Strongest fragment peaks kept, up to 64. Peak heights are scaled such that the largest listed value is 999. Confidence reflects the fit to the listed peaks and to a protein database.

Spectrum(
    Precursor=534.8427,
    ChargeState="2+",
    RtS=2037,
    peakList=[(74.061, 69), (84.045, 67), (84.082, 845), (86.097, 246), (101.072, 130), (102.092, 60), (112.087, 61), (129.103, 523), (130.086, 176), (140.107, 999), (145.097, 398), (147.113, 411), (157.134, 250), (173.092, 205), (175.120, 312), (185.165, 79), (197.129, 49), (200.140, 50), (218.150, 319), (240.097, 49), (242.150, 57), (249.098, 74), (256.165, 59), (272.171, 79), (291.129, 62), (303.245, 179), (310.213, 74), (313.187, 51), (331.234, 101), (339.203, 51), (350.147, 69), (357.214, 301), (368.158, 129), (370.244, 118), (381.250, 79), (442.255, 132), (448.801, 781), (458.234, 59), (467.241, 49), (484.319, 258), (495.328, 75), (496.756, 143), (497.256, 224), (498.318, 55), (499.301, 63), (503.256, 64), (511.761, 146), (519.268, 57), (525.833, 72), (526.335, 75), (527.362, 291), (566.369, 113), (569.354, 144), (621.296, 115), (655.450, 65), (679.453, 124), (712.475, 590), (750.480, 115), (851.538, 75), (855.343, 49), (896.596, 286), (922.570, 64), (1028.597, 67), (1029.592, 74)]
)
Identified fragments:
mz,ion
74.06,a1
84.08,immonium K-NH3
86.10,immonium L/I
129.10,y1-H2O
130.09,y1-NH3
145.10,a2
147.11,y1
173.09,b2
197.13,internal PV
200.14,y2-H2O
218.15,y2
242.15,internal K(prop)G
256.17,internal AK(prop)
310.21,internal PVL
313.19,internal AK(prop)G
331.23,y3
339.20,b3-H2O
357.21,b3
370.24,internal K(prop)GK
381.25,internal PVLA
448.80,y8^2
484.32,y9^2
525.83,precursor-H2O^2
526.34,precursor-NH3^2
527.36,y5
655.45,y6
712.48,y7
851.54,b8
896.60,y8
922.57,b9
Likeliest peptide: TAK(prop)GKPVLAK
Confidence: 90%
Other candidates: nothing close
Modifications: propionylation on K3; Molecular formula: C49H89N13O13; Monoisotopic mass: 1067.6703 Da; Precursor mass error: +0.5 ppm; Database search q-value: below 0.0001; From protein: L-aminoadipate-semialdehyde dehydrogenase-phosphopantetheinyl transferase (AASDHPPT, Q9NRN7); Protein positions: 87-96; Precursor neutral mass: 1067.671 Da

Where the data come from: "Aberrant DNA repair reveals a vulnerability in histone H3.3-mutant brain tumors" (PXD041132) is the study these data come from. The sample derives from Homo sapiens. Experimental condition: strain: U2OS; material: cells (histone gel bands from total extract). Cleavage enzyme: trypsin. Instrument: Q Exactive HF; fragmentation: HCD.